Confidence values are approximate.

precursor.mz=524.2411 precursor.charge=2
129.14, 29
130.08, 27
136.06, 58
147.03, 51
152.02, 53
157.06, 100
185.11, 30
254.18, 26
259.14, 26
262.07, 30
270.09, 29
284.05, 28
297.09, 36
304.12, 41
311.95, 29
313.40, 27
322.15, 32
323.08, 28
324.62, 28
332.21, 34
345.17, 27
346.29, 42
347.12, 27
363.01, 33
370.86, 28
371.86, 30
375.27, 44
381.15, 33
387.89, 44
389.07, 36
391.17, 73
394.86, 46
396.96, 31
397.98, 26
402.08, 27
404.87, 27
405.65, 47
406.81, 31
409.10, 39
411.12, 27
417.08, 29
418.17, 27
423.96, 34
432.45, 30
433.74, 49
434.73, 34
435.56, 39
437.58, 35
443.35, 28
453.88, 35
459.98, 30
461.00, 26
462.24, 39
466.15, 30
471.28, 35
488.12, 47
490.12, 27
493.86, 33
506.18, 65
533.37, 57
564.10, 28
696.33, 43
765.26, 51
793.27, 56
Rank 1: ALS[Phospho]YASLDK
Confidence in the match: 99%
Modified residues: phosphorylation on S3 | Chemical formula: C43H71N10O18P | Calculated mass: 1046.4685 Da | Explained intensity: 24% | Cleavages seen: 7 of 8 | Organism: Mus musculus | Observed mass: 1046.468 Da | Order taken from the database: A1-L2
Assignments:
147.03  y(1) +K
262.07  y(2) +D
375.27  y(3) +L
462.24  y(4) +S
533.37  y(5) +A
696.33  y(6) +Y
432.45  y(7)++ +S[Phospho]
185.11  b(2) +AL
129.14  y(1)-H2O
254.18  b(3)-H3PO4
417.08  b(4)-H3PO4
157.06  a(2)
136.06  imm. Y

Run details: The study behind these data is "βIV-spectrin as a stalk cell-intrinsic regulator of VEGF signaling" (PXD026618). The sample originates from Mus musculus. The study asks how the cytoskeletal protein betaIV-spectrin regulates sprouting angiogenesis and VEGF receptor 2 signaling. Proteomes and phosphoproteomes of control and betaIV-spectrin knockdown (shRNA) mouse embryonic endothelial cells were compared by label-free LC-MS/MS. Experimental condition: material: endothelial cells; extract: phosphopeptide enrichment, Fe-NTA. The data come from Orbitrap Fusion Lumos. Expect fragment mass errors of up to 0.5 m/z.